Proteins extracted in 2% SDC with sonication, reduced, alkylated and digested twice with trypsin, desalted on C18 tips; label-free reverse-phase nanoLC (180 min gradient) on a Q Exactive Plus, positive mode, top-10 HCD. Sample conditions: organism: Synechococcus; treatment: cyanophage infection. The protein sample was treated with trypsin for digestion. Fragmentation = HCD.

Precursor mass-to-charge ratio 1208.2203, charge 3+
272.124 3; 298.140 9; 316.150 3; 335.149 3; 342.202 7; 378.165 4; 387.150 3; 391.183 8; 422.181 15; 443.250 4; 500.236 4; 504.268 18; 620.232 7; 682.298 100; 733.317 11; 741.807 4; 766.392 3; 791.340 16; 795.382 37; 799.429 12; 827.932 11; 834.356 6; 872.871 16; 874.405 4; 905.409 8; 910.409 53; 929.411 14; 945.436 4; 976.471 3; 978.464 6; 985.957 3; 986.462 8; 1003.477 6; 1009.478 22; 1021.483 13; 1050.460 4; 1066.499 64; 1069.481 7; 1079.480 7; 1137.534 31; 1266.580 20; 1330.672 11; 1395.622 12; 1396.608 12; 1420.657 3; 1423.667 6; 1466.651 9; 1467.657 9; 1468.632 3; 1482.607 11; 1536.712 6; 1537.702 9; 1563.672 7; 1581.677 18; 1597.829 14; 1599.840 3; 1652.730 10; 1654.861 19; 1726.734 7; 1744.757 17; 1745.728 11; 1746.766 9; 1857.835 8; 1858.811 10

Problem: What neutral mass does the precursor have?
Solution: From (m/z − 1.00728) × 3 we get 3621.639 Da.

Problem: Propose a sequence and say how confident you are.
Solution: ISIEGGSTFEC(+57.02)ADDVYILDAAEEAGVDLPYSC(+57.02)R
Confidence: 0.90

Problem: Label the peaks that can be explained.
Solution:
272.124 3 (int AAE); 298.140 9 (n/a); 316.150 3 (n/a); 335.149 3 (y(2)); 342.202 7 (int ILD); 378.165 4 (int TFE); 387.150 3 (int DAAE); 391.183 8 (n/a); 422.181 15 (y(3)); 443.250 4 (b(4)); 500.236 4 (n/a); 504.268 18 (n/a); 620.232 7 (n/a); 682.298 100 (y(5)); 733.317 11 (n/a); 741.807 4 (n/a); 766.392 3 (n/a); 791.340 16 (n/a); 795.382 37 (y(6)); 799.429 12 (n/a); 827.932 11 (n/a); 834.356 6 (n/a); 872.871 16 (n/a); 874.405 4 (y(16)-H2O²⁺); 905.409 8 (n/a); 910.409 53 (y(7)); 929.411 14 (n/a); 945.436 4 (n/a); 976.471 3 (n/a); 978.464 6 (n/a); 985.957 3 (n/a); 986.462 8 (n/a); 1003.477 6 (b(10)-H2O); 1009.478 22 (y(8)); 1021.483 13 (b(10)); 1050.460 4 (n/a); 1066.499 64 (y(9)); 1069.481 7 (n/a); 1079.480 7 (n/a); 1137.534 31 (y(10)); 1266.580 20 (y(11)); 1330.672 11 (n/a); 1395.622 12 (y(12)); 1396.608 12 (n/a); 1420.657 3 (n/a); 1423.667 6 (n/a); 1466.651 9 (y(13)); 1467.657 9 (y(13) iso1); 1468.632 3 (n/a); 1482.607 11 (b(14)); 1536.712 6 (n/a); 1537.702 9 (y(14)); 1563.672 7 (b(15)-H2O); 1581.677 18 (b(15)); 1597.829 14 (n/a); 1599.840 3 (n/a); 1652.730 10 (y(15)); 1654.861 19 (n/a); 1726.734 7 (b(16)-H2O); 1744.757 17 (n/a); 1745.728 11 (n/a); 1746.766 9 (y(32)-NH3²⁺); 1857.835 8 (b(17)); 1858.811 10 (n/a)